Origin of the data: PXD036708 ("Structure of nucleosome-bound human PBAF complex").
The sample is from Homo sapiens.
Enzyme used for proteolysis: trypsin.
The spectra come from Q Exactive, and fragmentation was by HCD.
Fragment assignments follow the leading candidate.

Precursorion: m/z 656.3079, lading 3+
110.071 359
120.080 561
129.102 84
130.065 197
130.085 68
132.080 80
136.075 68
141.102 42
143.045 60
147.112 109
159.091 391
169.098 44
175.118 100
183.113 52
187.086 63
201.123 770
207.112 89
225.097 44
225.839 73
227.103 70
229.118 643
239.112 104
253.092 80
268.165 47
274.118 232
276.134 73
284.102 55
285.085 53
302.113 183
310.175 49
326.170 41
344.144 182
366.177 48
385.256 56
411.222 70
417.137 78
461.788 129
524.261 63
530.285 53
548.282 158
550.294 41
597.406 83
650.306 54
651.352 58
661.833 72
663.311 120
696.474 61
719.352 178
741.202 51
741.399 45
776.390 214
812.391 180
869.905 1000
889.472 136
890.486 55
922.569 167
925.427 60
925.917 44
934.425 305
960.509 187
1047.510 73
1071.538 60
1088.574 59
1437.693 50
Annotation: 110.071 Imm-H; 120.080 Imm-F; 129.102 y(1)-H2O; 130.085 y(1)-NH3; 136.075 Imm-Y; 147.112 y(1); 159.091 Imm-W; 201.123 a(2); 225.097 internal DH-CO; 229.118 b(2); 239.112 internal HT; 253.092 internal DH; 274.118 internal DW-CO; 276.134 internal FQ; 302.113 internal DW; 310.175 y(2); 344.144 b(3); 366.177 internal LDH; 411.222 y(3); 417.137 internal DWD; 548.282 y(4); 650.306 prec-H2O^3+; 661.833 y(11)^2+; 663.311 y(5); 719.352 y(12)^2+; 776.390 y(6); 812.391 y(13)^2+; 869.905 y(14)^2+; 889.472 y(7); 925.427 y(15)-H2O^2+; 925.917 y(15)-NH3^2+; 934.425 y(15)^2+; 960.509 y(8); 1071.538 y(9)-NH3; 1088.574 y(9); 1437.693 y(12)
Interpretation: VEDWDSFQAILDHTYK, 99%
Molecular formula: C90H127N21O29 | Calculated monoisotopic mass: 1965.9109 Da | Error: -4.6 ppm | Explained intensity: 78% | Cleavages seen: 14 of 15 | From protein: Actin-like protein 6A (ACTL6A, O96019) | Position in protein: 93-108 | Organism: Homo sapiens | Observed mass: 1965.902 Da | Order not shown by the fragments: S6-F7